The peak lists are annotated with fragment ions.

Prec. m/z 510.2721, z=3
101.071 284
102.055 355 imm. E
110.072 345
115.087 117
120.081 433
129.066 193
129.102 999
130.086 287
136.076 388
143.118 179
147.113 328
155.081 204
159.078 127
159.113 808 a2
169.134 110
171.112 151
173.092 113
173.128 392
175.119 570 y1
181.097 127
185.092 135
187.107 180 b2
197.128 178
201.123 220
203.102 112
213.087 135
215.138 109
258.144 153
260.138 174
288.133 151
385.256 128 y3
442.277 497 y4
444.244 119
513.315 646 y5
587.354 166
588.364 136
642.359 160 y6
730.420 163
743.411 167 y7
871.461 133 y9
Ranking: {"SVPTTTAGATEAGPLR": "confident, 99%"}
Calculated mass: 1527.7893 Da; Mass error: +3.4 ppm; Matched intensity: 35%; Protein: Rho GTPase-activating protein 4 (ARHGAP4, P98171); Protein positions: 199-214; Protein's organism: Homo sapiens; Residues the ladder does not order: S1-V2, P3-A7, G8-A9, P14-L15

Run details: The specimen is from Homo sapiens. Sample conditions: material: peripheral blood mononuclear cells; treatment: inflammatory stimulation plus dexamethasone; extract: cytoplasmic proteins. Protein digestion was performed with trypsin. The experiment used HCD for fragmentation.